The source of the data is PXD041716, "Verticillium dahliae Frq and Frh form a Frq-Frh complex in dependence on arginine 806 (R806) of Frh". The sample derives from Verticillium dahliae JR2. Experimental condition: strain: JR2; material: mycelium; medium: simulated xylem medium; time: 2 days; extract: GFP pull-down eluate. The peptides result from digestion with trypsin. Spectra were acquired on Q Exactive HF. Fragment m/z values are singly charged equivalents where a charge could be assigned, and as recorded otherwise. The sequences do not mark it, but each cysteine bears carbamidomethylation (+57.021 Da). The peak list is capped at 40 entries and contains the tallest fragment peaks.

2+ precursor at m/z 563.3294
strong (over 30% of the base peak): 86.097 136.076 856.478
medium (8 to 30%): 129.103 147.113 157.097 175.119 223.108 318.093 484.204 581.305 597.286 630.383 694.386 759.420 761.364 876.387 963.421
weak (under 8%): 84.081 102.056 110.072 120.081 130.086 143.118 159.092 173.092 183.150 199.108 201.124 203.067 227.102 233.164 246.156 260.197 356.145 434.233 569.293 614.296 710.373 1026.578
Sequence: VGLPEEQILK (very strong, 99%)
PTMs: none | Calculated monoisotopic mass: 1124.6441 Da | Bonds covered: 7 of 9 | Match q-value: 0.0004 | Measured neutral mass: 1124.644 Da | Order not fixed by the main ion series: E6-I8
Annotated peaks: 84.081 -> Imm-K-NH3, 86.097 -> Imm-L/I, 102.056 -> Imm-E, 129.103 -> a2, 130.086 -> y1-NH3, 147.113 -> y1, 157.097 -> b2, 199.108 -> internal PE-CO, 227.102 -> internal PE, 260.197 -> y2, 356.145 -> internal PEE, 484.204 -> internal PEEQ, 597.286 -> internal PEEQI, 630.383 -> y5, 710.373 -> internal PEEQIL, 759.420 -> y6, 856.478 -> y7, 1026.578 -> y9